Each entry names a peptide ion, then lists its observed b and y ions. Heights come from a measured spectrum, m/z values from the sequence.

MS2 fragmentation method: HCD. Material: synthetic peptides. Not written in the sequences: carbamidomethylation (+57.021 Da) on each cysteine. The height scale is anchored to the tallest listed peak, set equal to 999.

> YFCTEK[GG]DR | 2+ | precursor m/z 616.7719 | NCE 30
(1069.4731, 150) y7; (922.4047, 999) y6; (762.3741, 470) y5; (661.3264, 160) y4; (535.2402, 150) y7(2+); (532.2838, 80) y3;
(471.1697, 110) b3; (461.7060, 270) y6(2+); (311.1390, 190) b2; (290.1459, 90) y2; (175.1190, 120) y1

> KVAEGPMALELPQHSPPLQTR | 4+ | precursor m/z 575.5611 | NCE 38
(1160.6171, 210) y10; (1063.5643, 50) y9; (1026.5288, 50) b10; (936.4935, 160) y17(2+); (935.5057, 310) y8; (897.4863, 50) b9;
(798.4468, 579) y7; (793.9361, 30) y14(2+); (784.4022, 310) b8; (758.4175, 40) y13(2+); (713.3651, 270) b7; (711.4148, 999) y6;
(701.8755, 30) y12(2+); (675.3593, 20) b19(3+); (637.3542, 130) y11(2+); (614.3621, 210) y5; (582.3246, 70) b6; (580.8122, 330) y10(2+);
(532.2858, 40) y9(2+); (517.3093, 40) y4; (485.2718, 470) b5; (468.2565, 200) y8(2+); (428.2504, 40) b4; (404.2252, 70) y3;
(392.7047, 20) b8(2+); (356.2110, 110) y6(2+); (307.6847, 20) y5(2+); (299.2078, 30) b3; (291.6659, 70) b6(2+); (276.1666, 50) y2;
(228.1707, 20) b2; (175.1190, 130) y1

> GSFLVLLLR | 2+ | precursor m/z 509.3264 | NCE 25
(873.5920, 110) y7; (730.4498, 20) b7; (726.5236, 450) y6; (617.3657, 60) b6; (613.4396, 999) y5; (514.3712, 909) y4;
(504.2816, 130) b5; (437.2997, 90) y7(2+); (405.2133, 240) b4; (401.2871, 220) y3; (292.1292, 310) b3; (288.2030, 170) y2;
(175.1190, 80) y1; (145.0608, 30) b2

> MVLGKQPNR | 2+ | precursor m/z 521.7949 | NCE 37
(911.5421, 130) y8; (812.4737, 939) y7; (699.3896, 999) y6; (657.3752, 60) b6; (642.3682, 180) y5; (514.2732, 280) y4;
(456.2747, 80) y8(2+); (406.7405, 270) y7(2+); (386.2146, 519) y3; (350.1985, 180) y6(2+); (344.2002, 30) b3; (321.6877, 80) y5(2+);
(231.1162, 549) b2; (175.1190, 340) y1

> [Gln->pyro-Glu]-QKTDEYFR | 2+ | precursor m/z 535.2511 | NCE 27
(895.3832, 40) b7; (830.3679, 999) y6; (748.3148, 60) b6; (729.3203, 509) y5; (614.2933, 450) y4; (585.2515, 120) b5;
(485.2507, 529) y3; (479.7351, 40) y7(2+); (456.2089, 260) b4; (415.6876, 30) y6(2+); (341.1819, 200) b3; (322.1874, 300) y2;
(240.1343, 749) b2; (175.1190, 200) y1

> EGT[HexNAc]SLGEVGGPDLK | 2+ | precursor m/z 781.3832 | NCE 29
(1071.5681, 180) y11; (984.5360, 180) y10; (871.4520, 999) y9; (814.4305, 130) y8; (685.3879, 410) y7; (586.3195, 639) y6;
(536.2877, 20) y11(2+); (529.2980, 210) y5; (472.2766, 100) y4; (260.1969, 110) y2; (147.1128, 50) y1

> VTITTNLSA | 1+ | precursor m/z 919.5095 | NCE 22
(830.4618, 290) b8; (820.4411, 20) y8; (743.4298, 999) b7; (719.3934, 90) y7; (630.3457, 330) b6; (606.3093, 220) y6;
(516.3028, 70) b5; (505.2617, 170) y5; (415.2551, 80) b4; (404.2140, 50) y4; (314.2074, 20) b3; (290.1711, 20) y3

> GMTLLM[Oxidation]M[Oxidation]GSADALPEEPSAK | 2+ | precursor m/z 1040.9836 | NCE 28
(1679.7325, 20) b16; (1678.7662, 10) y16; (1565.6821, 70) y15; (1418.6467, 80) y14; (1324.5946, 100) b13; (1271.6113, 130) y13;
(1214.5900, 50) y12; (1211.5105, 40) b12; (1140.4734, 30) b11; (1127.5579, 70) y11; (1056.5208, 80) y10; (1025.4464, 20) b10;
(954.4093, 20) b9; (946.9526, 30) y18(2+); (941.4938, 80) y9; (896.4288, 30) y17(2+); (870.4567, 110) y8; (867.3773, 10) b8;
(839.8868, 60) y16(2+); (810.3558, 40) b7; (783.3447, 60) y15(2+); (757.3727, 999) y7; (663.3204, 30) b6; (660.3199, 20) y6;
(531.2773, 80) y5; (516.2850, 40) b5; (403.2010, 40) b4; (402.2347, 380) y4; (290.1169, 60) b3; (218.1499, 10) y2;
(147.1128, 10) y1